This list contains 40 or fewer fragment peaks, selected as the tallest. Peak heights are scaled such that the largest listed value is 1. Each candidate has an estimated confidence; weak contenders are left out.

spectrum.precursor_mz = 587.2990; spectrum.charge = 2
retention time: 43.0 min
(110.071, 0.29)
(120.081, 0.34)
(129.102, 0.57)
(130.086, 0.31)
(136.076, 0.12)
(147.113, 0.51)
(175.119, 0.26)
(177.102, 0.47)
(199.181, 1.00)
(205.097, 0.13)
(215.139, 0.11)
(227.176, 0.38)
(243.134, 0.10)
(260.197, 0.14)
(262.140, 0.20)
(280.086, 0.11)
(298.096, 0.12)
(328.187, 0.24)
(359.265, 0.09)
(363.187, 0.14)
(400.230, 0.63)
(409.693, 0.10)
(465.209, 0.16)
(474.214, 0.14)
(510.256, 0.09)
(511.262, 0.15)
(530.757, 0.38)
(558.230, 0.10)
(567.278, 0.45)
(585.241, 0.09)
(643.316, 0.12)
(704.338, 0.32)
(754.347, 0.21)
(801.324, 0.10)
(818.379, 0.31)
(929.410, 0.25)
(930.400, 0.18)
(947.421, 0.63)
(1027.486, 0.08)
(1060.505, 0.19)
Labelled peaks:
  147.113 y1 +K
  262.140 y2 +D
  363.187 y3 +T
  510.256 y4 +F
  567.278 y5 +G
  704.338 y6 +H
  818.379 y7 +N
  409.693 y7²⁺
  947.421 y8 +E
  474.214 y8²⁺
  1060.505 y9 +L
  530.757 y9²⁺
  227.176 b2 +LL
  1027.486 b9
  129.102 y1-H2O
  130.086 y1-NH3
  929.410 y8-H2O
  930.400 y8-NH3
  465.209 y8-H2O²⁺
  199.181 a2
  177.102 int. GF-CO
  205.097 int. GF
  215.139 int. LE-CO
  243.134 int. LE
  110.071 immonium H
  120.081 immonium F
Top hit: LLENHGFTDK 99%
PTMs: none | Backbone bonds with an ion: 9 of 9 | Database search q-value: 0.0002 | Order taken from the database: none

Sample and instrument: The digest was prepared with trypsin. Mass spectrometer Orbitrap Exploris 480, fragmentation HCD.